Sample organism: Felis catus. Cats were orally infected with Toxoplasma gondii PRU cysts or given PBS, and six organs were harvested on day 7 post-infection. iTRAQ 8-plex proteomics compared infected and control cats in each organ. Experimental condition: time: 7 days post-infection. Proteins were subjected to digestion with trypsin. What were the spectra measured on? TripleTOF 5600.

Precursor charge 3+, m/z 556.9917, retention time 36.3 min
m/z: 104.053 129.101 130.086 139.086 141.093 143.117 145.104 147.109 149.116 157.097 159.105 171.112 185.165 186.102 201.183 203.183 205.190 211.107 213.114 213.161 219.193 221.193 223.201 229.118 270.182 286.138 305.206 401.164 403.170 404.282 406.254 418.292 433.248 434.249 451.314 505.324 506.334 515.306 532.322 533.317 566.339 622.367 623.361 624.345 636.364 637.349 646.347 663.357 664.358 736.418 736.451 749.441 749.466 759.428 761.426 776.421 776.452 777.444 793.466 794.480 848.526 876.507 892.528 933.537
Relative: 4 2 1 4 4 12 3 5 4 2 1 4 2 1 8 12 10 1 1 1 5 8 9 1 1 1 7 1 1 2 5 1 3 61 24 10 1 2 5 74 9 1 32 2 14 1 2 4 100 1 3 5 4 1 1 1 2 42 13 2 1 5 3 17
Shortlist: {"[iTRAQ8plex]-EVMLVGIGDK[iTRAQ8plex]": "99%"}
Mods: an iTRAQ 8-plex tag on the N-terminus and an iTRAQ 8-plex tag on K10 | Elemental formula: C60[13C]14H129N17[15N]2O21S | Error: -12.5 ppm | Explained intensity: 77% | Taxon: Felis catus | Observed mass: 1667.953 Da
Identified fragments:
mz,ion
104.053,immonium M
129.101,internal-VG-CO
143.117,internal-GI-CO
157.097,internal-VG
171.112,internal-GI
286.138,internal-IGD
406.254,a1
434.249,b1
451.314,y1
505.324,a2
515.306,b2-H2O
533.317,b2
566.339,y2
623.361,y3
636.364,a3
646.347,b3-H2O
664.358,b3
736.451,y4
759.428,b4-H2O
777.444,b4
793.466,y5
876.507,b5
892.528,y6
933.537,b6